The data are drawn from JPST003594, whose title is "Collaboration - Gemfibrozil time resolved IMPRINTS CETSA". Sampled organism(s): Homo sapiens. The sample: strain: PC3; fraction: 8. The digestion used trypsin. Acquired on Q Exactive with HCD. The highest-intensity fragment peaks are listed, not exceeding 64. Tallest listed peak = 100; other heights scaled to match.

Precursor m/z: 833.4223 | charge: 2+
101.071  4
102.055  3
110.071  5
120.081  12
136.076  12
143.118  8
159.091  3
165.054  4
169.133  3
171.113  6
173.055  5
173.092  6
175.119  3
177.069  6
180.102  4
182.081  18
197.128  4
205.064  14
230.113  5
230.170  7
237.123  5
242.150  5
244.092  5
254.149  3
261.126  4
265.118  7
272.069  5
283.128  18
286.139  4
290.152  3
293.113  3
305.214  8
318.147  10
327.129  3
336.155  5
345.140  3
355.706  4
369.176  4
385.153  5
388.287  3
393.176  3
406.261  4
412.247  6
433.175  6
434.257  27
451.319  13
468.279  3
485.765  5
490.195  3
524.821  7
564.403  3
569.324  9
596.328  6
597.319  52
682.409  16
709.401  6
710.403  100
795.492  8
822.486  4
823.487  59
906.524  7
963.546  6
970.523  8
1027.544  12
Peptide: (+304.21)-EYLIM(+15.99)GLDGATY (0.99)
Modifications: a TMTpro tag on the N-terminus and oxidation on M5
Intensity explained: 75%
Specificity: one end was not made by the enzyme
Stretches of unproven order: L7-A10
Annotated peaks: 182.081 [y1] | 283.128 [y2] | 434.257 [b1] | 597.319 [b2] | 710.403 [b3] | 823.487 [b4] | 970.523 [b5] | 1027.544 [b6] | 265.118 [y2-H2O] | 336.155 [y3-H2O] | 393.176 [y4-H2O] | 906.524 [b5-CH4SO] | 963.546 [b6-CH4SO] | 406.261 [a1] | 569.324 [a2] | 682.409 [a3] | 795.492 [a4] | 143.118 [internal GL-CO] | 171.113 [internal GL] | 173.055 [internal DG] | 173.092 [internal AT] | 177.069 [internal M(+15.99)G-CO] | 205.064 [internal M(+15.99)G] | 230.113 [internal GAT] | 244.092 [internal DGA] | 261.126 [internal IM(+15.99)] | 286.139 [internal GLD] | 318.147 [internal IM(+15.99)G] | 345.140 [internal DGAT] | 433.175 [internal M(+15.99)GLD] | 102.055 [Imm-E] | 136.076 [Imm-Y] | 305.214 [tag ion]